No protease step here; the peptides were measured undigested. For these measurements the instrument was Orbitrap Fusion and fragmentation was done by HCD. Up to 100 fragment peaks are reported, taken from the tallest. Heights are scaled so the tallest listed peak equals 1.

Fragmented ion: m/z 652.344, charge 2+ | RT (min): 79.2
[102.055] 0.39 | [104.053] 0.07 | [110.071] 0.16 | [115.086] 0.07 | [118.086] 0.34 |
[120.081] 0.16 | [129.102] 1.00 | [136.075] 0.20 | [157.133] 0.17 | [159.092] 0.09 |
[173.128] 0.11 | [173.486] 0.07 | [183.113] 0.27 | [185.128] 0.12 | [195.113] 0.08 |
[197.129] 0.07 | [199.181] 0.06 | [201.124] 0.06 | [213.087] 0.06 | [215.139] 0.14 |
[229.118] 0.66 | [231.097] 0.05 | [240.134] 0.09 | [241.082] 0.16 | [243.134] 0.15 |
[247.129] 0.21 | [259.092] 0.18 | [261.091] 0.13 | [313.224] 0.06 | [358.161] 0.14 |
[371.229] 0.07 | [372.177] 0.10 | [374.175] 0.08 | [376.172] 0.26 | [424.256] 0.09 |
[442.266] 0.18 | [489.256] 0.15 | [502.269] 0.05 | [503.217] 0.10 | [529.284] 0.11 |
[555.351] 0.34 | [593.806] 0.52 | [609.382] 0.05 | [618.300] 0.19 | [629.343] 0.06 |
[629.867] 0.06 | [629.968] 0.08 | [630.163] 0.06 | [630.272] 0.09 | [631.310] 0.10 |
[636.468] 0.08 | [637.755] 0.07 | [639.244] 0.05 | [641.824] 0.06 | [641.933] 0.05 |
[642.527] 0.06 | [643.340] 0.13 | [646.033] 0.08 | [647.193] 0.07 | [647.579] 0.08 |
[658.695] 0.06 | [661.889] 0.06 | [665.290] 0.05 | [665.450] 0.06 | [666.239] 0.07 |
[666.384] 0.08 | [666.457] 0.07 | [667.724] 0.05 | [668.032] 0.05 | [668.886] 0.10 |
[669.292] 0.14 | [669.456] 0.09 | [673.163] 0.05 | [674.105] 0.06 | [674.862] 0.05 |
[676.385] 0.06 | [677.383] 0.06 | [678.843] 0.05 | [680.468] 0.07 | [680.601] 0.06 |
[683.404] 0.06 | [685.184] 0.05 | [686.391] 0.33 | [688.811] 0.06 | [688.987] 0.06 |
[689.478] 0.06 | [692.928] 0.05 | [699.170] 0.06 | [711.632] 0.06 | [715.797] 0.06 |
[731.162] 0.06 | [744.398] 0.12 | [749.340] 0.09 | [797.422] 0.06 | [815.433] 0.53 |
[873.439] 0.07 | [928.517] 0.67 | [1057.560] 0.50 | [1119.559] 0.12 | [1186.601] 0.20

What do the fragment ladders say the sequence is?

The neutral mass calculated from the precursor m/z 652.344 and charge 2+ is 1302.673 Da.

y series, C-terminal end first, starting from the mass of water plus a proton (19.018):
y1 118.086: +99.068 = V
y2 247.129: +129.043 = E
y3 376.172: +129.043 = E
y4 489.256: +113.084 = L/I
y5 618.300: +129.044 = E
y6 749.340: +131.040 = M
y ion 1119.559: +370.219 = unidentified residues
Remaining mass between the last y ion and MH+: 184.12 = possibly A + L/I (order not shown)

Start at 1.007 (a proton) and follow the b series from the N-terminus:
b2 185.128: +184.121 = possibly A + L/I (order not shown)
b3 313.224: +128.096 = K
b4 442.266: +129.042 = E
b5 555.351: +113.085 = L/I
b6 686.391: +131.040 = M
b7 815.433: +129.042 = E
b8 928.517: +113.084 = L/I
b9 1057.560: +129.043 = E
b10 1186.601: +129.041 = E
From the last b ion up to MH+ less water: 99.07 = V

These steps get as far as {184.121}KELMELEEV, leaving the gaps open. Mass does not tell L from I, so L stands for either.

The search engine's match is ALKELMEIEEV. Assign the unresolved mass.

Gap 184.121 -> AL (184.121)
The peptide's calculated mass is 1302.674 Da.

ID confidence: almost certain, 99%
Fragment matches: y_1 = 118.09, y_2 = 247.13, y_3 = 376.17, y_4 = 489.26, y_5 = 618.30, y_6 = 749.34, y_9 = 1119.56, b_2 = 185.13, b_3 = 313.22, b_4 = 442.27, b_5 = 555.35, b_6 = 686.39, b_7 = 815.43, b_8 = 928.52, b_9 = 1057.56, b_9^2 = 529.28, b_10 = 1186.60, b_10^2 = 593.81, y_2-H2O = 229.12, y_3-H2O = 358.16, b_4-H2O = 424.26, b_7-H2O = 797.42, a_2 = 157.13, parent-H2O^2 = 643.34, int(EL-CO) = 215.14, int(EE-CO) = 231.10, int(EE-H2O) = 241.08, int(EL) = 243.13, int(EE) = 259.09, int(ME) = 261.09, int(LKE) = 371.23, int(EIE) = 372.18, int(ELM) = 374.18, int(KELM) = 502.27, int(ELME) = 503.22, immonium E = 102.06, immonium M = 104.05